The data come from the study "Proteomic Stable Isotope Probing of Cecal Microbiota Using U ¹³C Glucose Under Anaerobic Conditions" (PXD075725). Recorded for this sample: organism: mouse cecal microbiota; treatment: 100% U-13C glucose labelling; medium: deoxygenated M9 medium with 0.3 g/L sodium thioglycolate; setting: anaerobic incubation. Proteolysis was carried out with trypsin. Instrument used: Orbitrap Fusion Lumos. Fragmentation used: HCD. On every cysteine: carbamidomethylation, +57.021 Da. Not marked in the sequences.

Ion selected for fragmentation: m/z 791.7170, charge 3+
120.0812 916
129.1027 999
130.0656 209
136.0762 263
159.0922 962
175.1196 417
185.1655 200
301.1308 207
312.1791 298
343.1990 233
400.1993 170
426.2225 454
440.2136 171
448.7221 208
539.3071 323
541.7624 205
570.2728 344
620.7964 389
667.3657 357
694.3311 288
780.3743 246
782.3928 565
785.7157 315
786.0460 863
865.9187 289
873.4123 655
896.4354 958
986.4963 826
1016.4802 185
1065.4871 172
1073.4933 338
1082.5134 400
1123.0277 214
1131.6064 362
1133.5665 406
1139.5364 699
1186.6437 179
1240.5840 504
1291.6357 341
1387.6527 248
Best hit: KVDNWTEIFTGWNDQLNHR
Confidence: 0.99
Modifications: none; Chemical formula: C106H153N31O32; Explained intensity: 83%; Observed mass: 2372.129 Da
Annotated peaks:
* 175.1196 = y1+ +R
* 312.1791 = y2+ +H
* 426.2225 = y3+ +N
* 539.3071 = y4+ +L
* 667.3657 = y5+ +Q
* 782.3928 = y6+ +D
* 896.4354 = y7+ +N
* 448.7221 = y7++
* 1082.5134 = y8+ +W
* 541.7624 = y8++
* 1139.5364 = y9+ +G
* 570.2728 = y9++
* 1240.5840 = y10+ +T
* 620.7964 = y10++
* 1387.6527 = y11+ +F
* 694.3311 = y11++
* 865.9187 = y14++ +TEI
* 1073.4933 = y17++ +DNW
* 1123.0277 = y18++ +V
* 343.1990 = b3+ +KVD
* 873.4123 = b7+
* 986.4963 = b8+ +I
* 1133.5665 = b9+ +F
* 1291.6357 = b11+ +TG
* 1065.4871 = y8-NH3+
* 440.2136 = b4-NH3+
* 785.7157 = parent-H2O+++
* 786.0460 = parent-NH3+++
* 301.1308 = NW internal
* 120.0812 = immonium F
* 159.0922 = immonium W